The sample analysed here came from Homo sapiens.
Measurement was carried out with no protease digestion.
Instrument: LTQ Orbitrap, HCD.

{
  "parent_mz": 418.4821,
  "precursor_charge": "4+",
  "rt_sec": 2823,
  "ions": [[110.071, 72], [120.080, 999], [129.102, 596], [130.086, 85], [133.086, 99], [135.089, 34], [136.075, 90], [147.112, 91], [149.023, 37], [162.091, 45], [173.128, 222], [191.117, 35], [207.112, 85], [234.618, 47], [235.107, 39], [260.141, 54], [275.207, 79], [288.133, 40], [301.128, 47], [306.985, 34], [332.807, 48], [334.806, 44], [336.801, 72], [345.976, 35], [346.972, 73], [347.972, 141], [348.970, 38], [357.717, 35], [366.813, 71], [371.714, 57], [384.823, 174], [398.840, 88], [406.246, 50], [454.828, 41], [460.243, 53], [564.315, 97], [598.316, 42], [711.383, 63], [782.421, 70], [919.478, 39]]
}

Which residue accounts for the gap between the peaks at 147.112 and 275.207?
Gap: 128.095 | Match: lysine (K) | Residue mass: 128.095

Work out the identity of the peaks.
imm. H 110.071; imm. F 120.080; y1-H2O 129.102; y1-NH3 130.086; imm. Y 136.075; y1 147.112; a2 207.112; b2 235.107; int. MK 260.141; y2 275.207; int. YH 301.128; y3 406.246; y8++ 460.243; y5 564.315; y10++ 598.316; y6 711.383; y7 782.421; y8 919.478

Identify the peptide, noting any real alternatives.
FSLKLYHAFSAMKK
Confidence: firm